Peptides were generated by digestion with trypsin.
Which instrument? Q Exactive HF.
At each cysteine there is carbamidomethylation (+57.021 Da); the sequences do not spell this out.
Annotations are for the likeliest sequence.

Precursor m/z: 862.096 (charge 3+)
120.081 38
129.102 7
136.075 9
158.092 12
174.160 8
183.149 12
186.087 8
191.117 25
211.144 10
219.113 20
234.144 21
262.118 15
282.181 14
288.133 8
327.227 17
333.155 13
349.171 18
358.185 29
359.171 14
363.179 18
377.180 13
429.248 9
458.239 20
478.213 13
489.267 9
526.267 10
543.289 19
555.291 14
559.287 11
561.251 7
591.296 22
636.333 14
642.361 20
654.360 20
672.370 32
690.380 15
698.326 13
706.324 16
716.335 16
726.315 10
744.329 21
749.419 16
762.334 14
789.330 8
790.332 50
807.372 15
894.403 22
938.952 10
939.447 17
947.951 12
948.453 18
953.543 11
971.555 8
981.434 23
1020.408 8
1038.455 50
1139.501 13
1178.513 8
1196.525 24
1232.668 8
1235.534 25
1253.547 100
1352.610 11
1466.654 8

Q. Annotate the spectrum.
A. 234.144 y2 +SK, 349.171 y3 +D, 478.213 y4 +E, 591.296 y5 +L, 706.324 y6 +D, 807.372 y7 +T, 894.403 y8 +S, 981.434 y9 +S, 1038.455 y10 +G, 1139.501 y11 +T, 1196.525 y12 +G, 1253.547 y13 +G, 1352.610 y14 +V, 1466.654 y15 +N, 947.951 y19(2+), 219.113 b2 +AF, 377.180 b4 +GT, 690.380 b7 +VTL, 971.555 b10 +PIA, 1232.668 b12 +FN, 129.102 y1-18, 561.251 y11-18(2+), 1178.513 y12-18, 1235.534 y13-18, 938.952 y19-18(2+), 939.447 y19-17(2+), 359.171 b4-18, 458.239 b5-18, 559.287 b6-18, 672.370 b7-18, 953.543 b10-18, 191.117 a2, 183.149 internal LP-28, 211.144 internal LP, 262.118 internal FN, 282.181 internal PIA, 333.155 internal AFN, 429.248 internal PIAF, 543.289 internal PIAFN, 642.361 internal PIAFNV, 120.081 imm. F, 948.453 y19(2+) isotope

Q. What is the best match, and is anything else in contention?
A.
1. AFGTVTLPIAFNVGGTGSSTDLEDSK, probability 99%

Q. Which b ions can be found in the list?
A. b2, b4, b7, b10 and b12.

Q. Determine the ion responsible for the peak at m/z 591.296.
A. The annotation at m/z 591.296 is y5, which stands for the last 5 residues (LEDSK), charge 1+.

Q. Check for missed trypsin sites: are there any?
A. Count: 0.